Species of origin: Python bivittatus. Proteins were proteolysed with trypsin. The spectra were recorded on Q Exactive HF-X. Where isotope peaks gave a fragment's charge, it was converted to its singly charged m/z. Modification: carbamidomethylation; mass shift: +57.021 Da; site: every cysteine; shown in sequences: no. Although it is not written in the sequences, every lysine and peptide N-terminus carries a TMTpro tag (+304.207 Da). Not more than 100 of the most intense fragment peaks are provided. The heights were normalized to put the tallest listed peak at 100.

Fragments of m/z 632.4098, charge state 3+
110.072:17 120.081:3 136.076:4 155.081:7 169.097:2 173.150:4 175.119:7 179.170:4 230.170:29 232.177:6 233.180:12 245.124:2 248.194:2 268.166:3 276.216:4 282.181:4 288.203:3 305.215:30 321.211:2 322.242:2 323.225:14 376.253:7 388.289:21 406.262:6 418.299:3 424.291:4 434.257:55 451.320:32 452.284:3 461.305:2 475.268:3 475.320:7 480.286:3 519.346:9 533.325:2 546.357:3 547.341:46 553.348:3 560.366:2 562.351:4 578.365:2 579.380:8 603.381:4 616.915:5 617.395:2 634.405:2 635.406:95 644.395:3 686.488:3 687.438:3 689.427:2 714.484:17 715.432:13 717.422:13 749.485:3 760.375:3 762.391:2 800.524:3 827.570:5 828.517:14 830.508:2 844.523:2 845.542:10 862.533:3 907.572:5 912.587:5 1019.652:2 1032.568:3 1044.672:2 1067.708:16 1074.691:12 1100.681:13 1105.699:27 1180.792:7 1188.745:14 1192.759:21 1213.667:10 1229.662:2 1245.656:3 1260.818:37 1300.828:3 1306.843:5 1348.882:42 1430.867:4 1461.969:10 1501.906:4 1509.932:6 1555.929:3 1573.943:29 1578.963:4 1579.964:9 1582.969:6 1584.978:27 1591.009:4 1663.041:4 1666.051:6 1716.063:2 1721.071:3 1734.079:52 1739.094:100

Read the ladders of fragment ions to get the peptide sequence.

For the precursor at m/z 632.4098 in charge state 3+, the neutral mass is 1894.208 Da.

y ladder, starting at 19.018 for water plus a proton, read from the C-terminus:
y1 451.320: +432.302 = K(+304.21)
y3 635.406: +184.086 = maybe P + S; order not shown
y4 1067.708: +432.302 = K(+304.21)
y5 1180.792: +113.084 = L/I
y7 1348.882: +168.090 = maybe A + P; order not shown
y8 1461.969: +113.087 = L/I
What remains between the final y ion and the whole peptide (MH+)? 433.25 = E with the terminal +304.21

b ladder, read from the N-terminal end, beginning with a proton (1.007):
b1 434.257: +433.250 = E with the terminal +304.21
b2 547.341: +113.084 = L/I
b3 644.395: +97.054 = P
b4 715.432: +71.037 = A
b5 828.517: +113.085 = L/I
b6 1260.818: +432.301 = K(+304.21)
The gap from the last b ion to the whole peptide (MH+, less water) is 616.39, which corresponds to a stretch that the mass alone does not identify

Reading, N- to C-terminus: ELPALK[gap 184.086]K (unresolved stretches are given as masses). Each L may be isoleucine.

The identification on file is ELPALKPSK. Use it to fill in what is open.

PS accounts for the 184.086 gap (calc. 184.085).
The whole peptide comes to 1894.207 Da, against 1894.208 measured.

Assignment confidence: very strong
Ion assignments:
635.41,y3+
434.26,b1+
547.34,b2+
1348.88,y7+
1260.82,b6+
451.32,y1+
305.22,tag ion
714.48,int. PALK
1067.71,y4+
828.52,b5+
715.43,b4+
1461.97,y8+
519.35,a2+
1180.79,y5+
406.26,a1+
282.18,int. LPA
687.44,a4+
800.52,a5+
644.40,b3+
617.40,y3-H2O+